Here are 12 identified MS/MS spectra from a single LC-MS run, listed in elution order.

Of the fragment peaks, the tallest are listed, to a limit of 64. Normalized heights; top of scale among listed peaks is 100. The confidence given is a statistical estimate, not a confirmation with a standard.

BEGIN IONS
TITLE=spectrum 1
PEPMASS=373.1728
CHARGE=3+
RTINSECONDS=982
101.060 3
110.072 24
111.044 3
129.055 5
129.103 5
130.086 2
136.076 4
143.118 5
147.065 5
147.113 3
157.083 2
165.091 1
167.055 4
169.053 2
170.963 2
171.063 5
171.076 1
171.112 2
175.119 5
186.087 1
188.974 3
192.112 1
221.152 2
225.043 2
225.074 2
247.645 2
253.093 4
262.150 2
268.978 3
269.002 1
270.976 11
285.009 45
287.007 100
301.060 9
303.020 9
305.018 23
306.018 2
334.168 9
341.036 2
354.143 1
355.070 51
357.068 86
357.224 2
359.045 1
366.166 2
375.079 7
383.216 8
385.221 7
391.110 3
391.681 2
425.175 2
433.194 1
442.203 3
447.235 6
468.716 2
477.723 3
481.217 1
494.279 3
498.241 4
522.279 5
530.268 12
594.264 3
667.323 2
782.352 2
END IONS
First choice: VATDHM[+15.9949]GQSR, probability 0.90
Calculated monoisotopic mass: 1116.4982 Da | Precursor mass error: -1.5 ppm
Matched peaks: 110.072 is imm(H); 530.268 is y5-CH4SO; 334.168 is y6-CH4SO++; 447.235 is y4; 143.118 is a2; 175.119 is y1; 594.264 is y5; 667.323 is y6-CH4SO; 171.112 is b2; 366.166 is y6++; 262.150 is y2; 782.352 is y7-CH4SO
Apparently also in the isolation window: RVEHVDHAR (3+, m/z 373.53): 383.216 is y3; 385.221 is b3; 498.241 is y4; 522.279 is b4

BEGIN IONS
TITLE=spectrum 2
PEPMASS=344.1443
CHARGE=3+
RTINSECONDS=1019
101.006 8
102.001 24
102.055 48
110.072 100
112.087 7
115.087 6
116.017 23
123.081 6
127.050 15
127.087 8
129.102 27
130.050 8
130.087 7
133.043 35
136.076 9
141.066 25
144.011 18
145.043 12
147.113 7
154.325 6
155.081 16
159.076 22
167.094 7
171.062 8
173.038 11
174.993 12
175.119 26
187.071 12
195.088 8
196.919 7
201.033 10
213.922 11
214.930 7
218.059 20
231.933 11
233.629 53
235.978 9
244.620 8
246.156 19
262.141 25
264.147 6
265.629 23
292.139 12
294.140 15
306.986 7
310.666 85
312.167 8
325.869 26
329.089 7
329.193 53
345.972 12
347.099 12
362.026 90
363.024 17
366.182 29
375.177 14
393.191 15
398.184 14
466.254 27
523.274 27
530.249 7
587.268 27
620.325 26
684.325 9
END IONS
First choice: C[+57.0215]GEPGHM[+15.9949]AR, probability 0.99
Calculated monoisotopic mass: 1029.4120 Da | Precursor mass error: -0.9 ppm
Matched peaks: 110.072 is imm(H); 233.629 is y4-CH4SO++; 329.193 is y3-CH4SO; 102.055 is imm(E); 133.043 is a1; 587.268 is y5; 523.274 is y5-CH4SO; 466.254 is y4-CH4SO; 175.119 is y1; 620.325 is y6-CH4SO; 262.141 is y5-CH4SO++; 265.629 is y4++; 218.059 is b2; 246.156 is y2; 294.140 is y5++; 393.191 is y3; 398.184 is y7-H2O++; 347.099 is b3; 292.139 is int PGH; 684.325 is y6; 112.087 is imm(R-NH3); 530.249 is y4; 329.089 is b3-H2O

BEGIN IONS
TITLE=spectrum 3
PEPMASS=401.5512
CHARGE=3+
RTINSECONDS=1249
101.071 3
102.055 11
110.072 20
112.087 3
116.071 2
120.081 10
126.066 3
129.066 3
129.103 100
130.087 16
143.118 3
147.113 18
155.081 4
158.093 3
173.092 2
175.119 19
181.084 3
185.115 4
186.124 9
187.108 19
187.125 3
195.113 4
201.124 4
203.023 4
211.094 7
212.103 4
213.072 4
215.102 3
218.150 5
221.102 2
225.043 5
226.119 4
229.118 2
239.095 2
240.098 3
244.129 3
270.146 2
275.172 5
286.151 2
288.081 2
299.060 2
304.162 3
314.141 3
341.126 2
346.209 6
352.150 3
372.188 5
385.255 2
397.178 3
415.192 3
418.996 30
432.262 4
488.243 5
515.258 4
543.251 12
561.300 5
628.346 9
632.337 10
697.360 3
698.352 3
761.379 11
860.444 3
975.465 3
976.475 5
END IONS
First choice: VKDVEAEKER, probability 0.99
Calculated monoisotopic mass: 1201.6303 Da | Precursor mass error: +1.2 ppm
Matched peaks: 175.119 is y1; 102.055 is imm(E); 761.379 is y6; 632.337 is y5; 488.243 is y8++; 372.188 is y6-H2O++; 561.300 is y4; 432.262 is y3; 304.162 is y2; 158.093 is y1-NH3; 112.087 is imm(R-NH3); 860.444 is y7; 286.151 is y2-H2O

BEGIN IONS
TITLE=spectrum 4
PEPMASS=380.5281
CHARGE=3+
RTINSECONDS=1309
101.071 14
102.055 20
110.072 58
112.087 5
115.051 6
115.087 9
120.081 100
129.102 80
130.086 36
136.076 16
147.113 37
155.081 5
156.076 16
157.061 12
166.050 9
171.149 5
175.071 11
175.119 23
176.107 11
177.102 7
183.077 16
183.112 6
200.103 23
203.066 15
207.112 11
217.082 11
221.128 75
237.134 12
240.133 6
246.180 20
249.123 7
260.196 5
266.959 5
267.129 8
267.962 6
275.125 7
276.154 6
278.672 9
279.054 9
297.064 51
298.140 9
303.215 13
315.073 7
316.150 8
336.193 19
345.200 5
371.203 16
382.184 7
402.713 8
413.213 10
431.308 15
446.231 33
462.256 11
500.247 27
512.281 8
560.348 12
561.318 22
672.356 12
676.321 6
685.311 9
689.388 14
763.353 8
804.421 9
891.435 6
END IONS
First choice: TFSDEEKRK, probability 0.99
Calculated monoisotopic mass: 1138.5619 Da | Precursor mass error: +0.5 ppm
Matched peaks: 120.081 is imm(F); 129.102 is y1-H2O; 221.128 is a2; 147.113 is y1; 130.086 is y1-NH3; 446.231 is y7++; 102.055 is imm(E); 336.193 is y5-H2O++; 431.308 is y3; 689.388 is y5; 303.215 is y2; 560.348 is y4; 804.421 is y6; 402.713 is y6++; 249.123 is b2; 345.200 is y5++; 112.087 is imm(R-NH3)

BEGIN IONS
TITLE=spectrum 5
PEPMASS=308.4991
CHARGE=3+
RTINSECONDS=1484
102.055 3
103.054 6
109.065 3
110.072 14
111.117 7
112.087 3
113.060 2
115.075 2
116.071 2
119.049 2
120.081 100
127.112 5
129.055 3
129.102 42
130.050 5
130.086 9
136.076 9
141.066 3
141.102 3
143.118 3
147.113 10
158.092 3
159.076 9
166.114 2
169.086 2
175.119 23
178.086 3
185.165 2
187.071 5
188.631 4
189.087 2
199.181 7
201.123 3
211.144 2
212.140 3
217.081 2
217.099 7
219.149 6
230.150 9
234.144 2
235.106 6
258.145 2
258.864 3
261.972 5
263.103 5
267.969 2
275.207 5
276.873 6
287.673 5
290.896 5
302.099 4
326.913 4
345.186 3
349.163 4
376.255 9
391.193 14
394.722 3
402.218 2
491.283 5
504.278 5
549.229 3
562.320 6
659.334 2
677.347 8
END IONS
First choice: VFDADTKK, probability 0.99
Calculated monoisotopic mass: 922.4760 Da | Precursor mass error: -0.6 ppm
Matched peaks: 120.081 is imm(F); 129.102 is y1-H2O; 147.113 is y1; 376.255 is y3; 130.086 is y1-NH3; 677.347 is y6; 562.320 is y5; 219.149 is a2; 275.207 is y2; 491.283 is y4; 188.631 is y3++; 302.099 is int DAD; 659.334 is y6-H2O

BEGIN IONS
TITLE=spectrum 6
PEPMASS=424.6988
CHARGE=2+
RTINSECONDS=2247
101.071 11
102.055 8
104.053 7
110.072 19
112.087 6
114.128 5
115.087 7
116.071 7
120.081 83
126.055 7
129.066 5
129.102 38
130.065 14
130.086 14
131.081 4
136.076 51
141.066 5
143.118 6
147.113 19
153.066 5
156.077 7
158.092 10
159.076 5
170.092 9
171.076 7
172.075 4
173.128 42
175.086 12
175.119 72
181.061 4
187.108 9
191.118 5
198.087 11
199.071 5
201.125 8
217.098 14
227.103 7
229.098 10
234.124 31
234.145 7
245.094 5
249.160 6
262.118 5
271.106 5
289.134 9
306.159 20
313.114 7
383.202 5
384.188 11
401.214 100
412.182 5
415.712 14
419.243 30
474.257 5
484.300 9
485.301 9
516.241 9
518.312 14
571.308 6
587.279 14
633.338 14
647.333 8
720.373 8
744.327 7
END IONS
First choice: NFADPER, probability 0.90
Calculated monoisotopic mass: 847.3824 Da | Precursor mass error: +0.7 ppm
Matched peaks: 401.214 is y3; 120.081 is imm(F); 175.119 is y1; 234.124 is a2; 587.279 is y5; 384.188 is y3-NH3; 158.092 is y1-NH3; 516.241 is y4; 102.055 is imm(E); 112.087 is imm(R-NH3); 262.118 is b2; 383.202 is y3-H2O; 245.094 is b2-NH3

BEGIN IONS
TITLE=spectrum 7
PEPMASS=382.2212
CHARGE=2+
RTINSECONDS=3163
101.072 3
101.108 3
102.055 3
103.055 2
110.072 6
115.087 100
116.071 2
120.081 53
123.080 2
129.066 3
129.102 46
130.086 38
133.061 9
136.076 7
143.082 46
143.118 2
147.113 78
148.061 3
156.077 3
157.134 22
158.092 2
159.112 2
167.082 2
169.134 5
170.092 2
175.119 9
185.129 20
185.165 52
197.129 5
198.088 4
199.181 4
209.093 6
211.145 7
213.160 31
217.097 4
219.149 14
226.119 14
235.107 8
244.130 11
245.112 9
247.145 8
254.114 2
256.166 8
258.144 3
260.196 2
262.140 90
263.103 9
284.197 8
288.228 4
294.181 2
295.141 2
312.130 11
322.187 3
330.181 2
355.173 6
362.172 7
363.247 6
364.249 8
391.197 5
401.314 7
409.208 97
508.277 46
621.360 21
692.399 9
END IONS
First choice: AALVFDK, probability 0.99
Calculated monoisotopic mass: 762.4276 Da | Precursor mass error: +0.3 ppm
Matched peaks: 115.087 is a2; 409.208 is y3; 262.140 is y2; 147.113 is y1; 120.081 is imm(F); 185.165 is int LV-CO; 508.277 is y4; 129.102 is y1-H2O; 143.082 is b2; 130.086 is y1-NH3; 213.160 is int LV; 157.134 is int AL-CO; 621.360 is y5; 185.129 is int AL; 219.149 is int VF-CO; 244.130 is y2-H2O; 263.103 is int FD; 245.112 is y2-NH3; 692.399 is y6; 256.166 is b3; 235.107 is int FD-CO; 247.145 is int VF; 284.197 is int ALV; 362.172 is int VFD; 391.197 is y3-H2O; 101.108 is imm(K)

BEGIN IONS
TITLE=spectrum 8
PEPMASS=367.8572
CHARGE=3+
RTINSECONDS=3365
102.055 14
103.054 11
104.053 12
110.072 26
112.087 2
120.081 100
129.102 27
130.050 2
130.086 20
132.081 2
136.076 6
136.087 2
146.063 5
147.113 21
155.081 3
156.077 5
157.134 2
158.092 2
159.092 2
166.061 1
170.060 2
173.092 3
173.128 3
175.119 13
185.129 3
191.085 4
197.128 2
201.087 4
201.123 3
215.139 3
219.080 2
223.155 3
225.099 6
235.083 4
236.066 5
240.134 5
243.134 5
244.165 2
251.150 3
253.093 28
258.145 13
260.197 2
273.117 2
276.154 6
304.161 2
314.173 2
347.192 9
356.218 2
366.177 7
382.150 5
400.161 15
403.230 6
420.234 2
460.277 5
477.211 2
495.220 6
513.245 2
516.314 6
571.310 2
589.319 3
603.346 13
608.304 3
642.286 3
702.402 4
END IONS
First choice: FDHIELAEK, probability 0.99
Calculated monoisotopic mass: 1100.5502 Da | Precursor mass error: -0.4 ppm
Matched peaks: 120.081 is imm(F); 253.093 is int DH; 129.102 is y1-H2O; 110.072 is imm(H); 147.113 is y1; 130.086 is y1-NH3; 400.161 is b3; 102.055 is imm(E); 258.145 is y2-H2O; 347.192 is y3; 366.177 is int DHI; 495.220 is int DHIE; 276.154 is y2; 225.099 is int DH-CO; 460.277 is y4; 382.150 is b3-H2O; 243.134 is int IE; 702.402 is y6; 201.087 is int AE; 589.319 is y5; 173.092 is int AE-CO; 185.129 is int LA; 251.150 is int HI; 642.286 is b5; 215.139 is int IE-CO; 223.155 is int HI-CO; 513.245 is b4; 157.134 is int LA-CO; 571.310 is y5-H2O; 356.218 is int IEL; 314.173 is int ELA; 420.234 is y7++

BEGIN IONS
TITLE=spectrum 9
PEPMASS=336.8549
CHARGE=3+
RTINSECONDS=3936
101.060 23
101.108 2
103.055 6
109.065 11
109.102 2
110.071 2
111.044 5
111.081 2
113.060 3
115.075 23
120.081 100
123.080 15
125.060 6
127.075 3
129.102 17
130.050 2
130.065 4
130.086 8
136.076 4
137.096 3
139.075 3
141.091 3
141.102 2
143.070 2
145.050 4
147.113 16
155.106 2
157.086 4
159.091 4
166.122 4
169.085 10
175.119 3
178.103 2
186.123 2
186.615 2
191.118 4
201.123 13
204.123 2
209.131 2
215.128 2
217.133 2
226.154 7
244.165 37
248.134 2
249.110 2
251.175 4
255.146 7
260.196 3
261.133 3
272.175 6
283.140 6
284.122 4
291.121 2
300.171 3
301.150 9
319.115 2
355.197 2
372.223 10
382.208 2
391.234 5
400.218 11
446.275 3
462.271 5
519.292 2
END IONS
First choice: KGDVFAFPK, probability 0.99
Calculated monoisotopic mass: 1007.5440 Da | Precursor mass error: -1.1 ppm
Matched peaks: 120.081 is imm(F); 244.165 is y2; 129.102 is y1-H2O; 147.113 is y1; 400.218 is b4; 372.223 is a4; 301.150 is b3; 130.086 is y1-NH3; 226.154 is y2-H2O; 283.140 is b3-H2O; 391.234 is y3; 462.271 is y4; 284.122 is b3-NH3; 101.108 is a1; 382.208 is b4-H2O; 186.123 is b2

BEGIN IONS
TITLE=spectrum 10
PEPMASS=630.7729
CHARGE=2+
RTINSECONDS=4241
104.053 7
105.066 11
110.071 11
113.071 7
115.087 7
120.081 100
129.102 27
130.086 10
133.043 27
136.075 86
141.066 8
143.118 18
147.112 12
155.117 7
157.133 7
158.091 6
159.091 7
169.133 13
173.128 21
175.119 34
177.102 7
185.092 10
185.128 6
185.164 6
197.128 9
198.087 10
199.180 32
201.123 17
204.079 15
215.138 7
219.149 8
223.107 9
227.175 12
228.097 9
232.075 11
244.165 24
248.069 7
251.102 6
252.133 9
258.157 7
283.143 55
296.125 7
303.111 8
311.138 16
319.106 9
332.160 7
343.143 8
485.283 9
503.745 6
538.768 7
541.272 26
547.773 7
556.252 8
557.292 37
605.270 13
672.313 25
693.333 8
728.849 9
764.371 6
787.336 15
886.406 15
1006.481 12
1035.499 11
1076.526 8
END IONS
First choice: YFVDMPGEM[+15.9949]R, probability 0.85
Calculated monoisotopic mass: 1259.5315 Da | Precursor mass error: -0.2 ppm
Matched peaks: 120.081 is imm(F); 136.075 is imm(Y); 283.143 is a2; 175.119 is y1; 541.272 is y5-CH4SO; 672.313 is y6-CH4SO; 311.138 is b2; 886.406 is y8-CH4SO; 787.336 is y7-CH4SO; 605.270 is y5; 104.053 is imm(M); 258.157 is y2-CH4SO; 158.091 is y1-NH3

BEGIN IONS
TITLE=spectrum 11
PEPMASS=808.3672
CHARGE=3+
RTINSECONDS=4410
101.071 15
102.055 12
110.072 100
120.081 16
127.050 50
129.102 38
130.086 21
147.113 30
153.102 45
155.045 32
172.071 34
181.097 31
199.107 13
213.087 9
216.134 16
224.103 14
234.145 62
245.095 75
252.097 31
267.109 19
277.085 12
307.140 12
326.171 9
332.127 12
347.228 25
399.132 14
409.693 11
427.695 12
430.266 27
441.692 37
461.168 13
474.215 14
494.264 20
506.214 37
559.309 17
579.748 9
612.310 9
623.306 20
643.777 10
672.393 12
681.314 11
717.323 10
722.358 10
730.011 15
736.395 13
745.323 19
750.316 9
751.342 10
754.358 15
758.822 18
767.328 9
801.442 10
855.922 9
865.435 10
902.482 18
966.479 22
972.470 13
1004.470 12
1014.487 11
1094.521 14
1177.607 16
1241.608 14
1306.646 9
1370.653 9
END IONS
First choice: GNPM[+15.9949]SEQGVHEFQTEIEM[+15.9949]LSK, probability 0.99
Calculated monoisotopic mass: 2422.0781 Da | Precursor mass error: +0.7 ppm
Matched peaks: 110.072 is imm(H); 245.095 is int PM[+15.9949]; 234.145 is y2; 129.102 is y1-H2O; 172.071 is b2; 155.045 is b2-NH3; 252.097 is b3-NH3; 147.113 is y1; 430.266 is y4-CH4SO; 347.228 is y3; 966.479 is y8; 130.086 is y1-NH3; 623.306 is y5; 494.264 is y4; 267.109 is int HE; 902.482 is y8-CH4SO; 559.309 is y5-CH4SO; 120.081 is imm(F); 1177.607 is y10-CH4SO; 216.134 is y2-H2O; 101.071 is imm(Q); 754.358 is y12++; 1241.608 is y10; 399.132 is b4-NH3; 736.395 is y6; 461.168 is int PM[+15.9949]SE; 972.470 is y17-CH4SO++; 1004.470 is y17++; 332.127 is int PM[+15.9949]S; 102.055 is imm(E); 277.085 is int EM[+15.9949]; 672.393 is y6-CH4SO; 865.435 is y7; 722.358 is y12-CH4SO++; 751.342 is y19+++; 1370.653 is y11; 1306.646 is y11-CH4SO

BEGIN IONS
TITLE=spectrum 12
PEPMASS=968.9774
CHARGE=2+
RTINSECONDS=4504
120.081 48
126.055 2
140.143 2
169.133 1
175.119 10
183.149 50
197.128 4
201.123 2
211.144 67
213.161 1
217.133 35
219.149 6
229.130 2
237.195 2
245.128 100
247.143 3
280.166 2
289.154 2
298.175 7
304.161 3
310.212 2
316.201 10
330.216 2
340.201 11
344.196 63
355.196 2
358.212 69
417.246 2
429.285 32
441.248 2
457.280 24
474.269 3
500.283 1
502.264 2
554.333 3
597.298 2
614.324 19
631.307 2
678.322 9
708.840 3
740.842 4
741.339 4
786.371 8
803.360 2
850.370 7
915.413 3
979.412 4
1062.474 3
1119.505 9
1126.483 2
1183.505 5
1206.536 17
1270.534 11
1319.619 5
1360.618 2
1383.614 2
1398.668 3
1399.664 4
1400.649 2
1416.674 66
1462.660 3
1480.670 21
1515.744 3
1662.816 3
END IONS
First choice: IPFVPISGFEGDNM[+15.9949]IER, probability 0.99
Calculated monoisotopic mass: 1935.9400 Da | Precursor mass error: +0.1 ppm
Matched peaks: 245.128 is int PF; 358.212 is b3; 211.144 is b2; 1416.674 is y13-CH4SO; 344.196 is int PFV; 183.149 is a2; 120.081 is imm(F); 217.133 is int PF-CO; 429.285 is a4; 457.280 is b4; 1480.670 is y13; 614.324 is y5-CH4SO; 1206.536 is y11-CH4SO; 340.201 is b3-H2O; 1270.534 is y11; 175.119 is y1; 678.322 is y5; 1119.505 is y10-CH4SO; 786.371 is y7-CH4SO; 298.175 is int PIS; 850.370 is y7; 219.149 is int FV-CO; 1183.505 is y10; 1319.619 is y12-CH4SO; 741.339 is y13++ isotope; 979.412 is y8; 740.842 is y13++; 197.128 is int VP; 915.413 is y8-CH4SO; 247.143 is int FV; 1515.744 is y14-CH4SO; 1462.660 is y13-H2O; 708.840 is y13-CH4SO++; 1662.816 is y15-CH4SO; 554.333 is b5; 304.161 is y2; 631.307 is int PISGFE; 441.248 is int PFVP; 1383.614 is y12; 355.196 is int PISG; 417.246 is y3; 280.166 is int PIS-H2O; 502.264 is int PISGF; 201.123 is int IS; 310.212 is int VPI; 1126.483 is y9; 330.216 is a3; 169.133 is int VP-CO; 500.283 is y4-CH4SO

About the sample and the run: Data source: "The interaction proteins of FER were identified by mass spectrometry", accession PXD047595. The sample was sourced from Arabidopsis thaliana. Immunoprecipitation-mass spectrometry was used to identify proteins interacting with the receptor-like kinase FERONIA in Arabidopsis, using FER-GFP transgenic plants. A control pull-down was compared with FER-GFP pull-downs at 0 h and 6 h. Sample details: genotype: FER-GFP transgenic; treatment: FER-GFP pull-down. Cleavage enzyme: trypsin. For these measurements the instrument was Q Exactive Plus and fragmentation was done by HCD.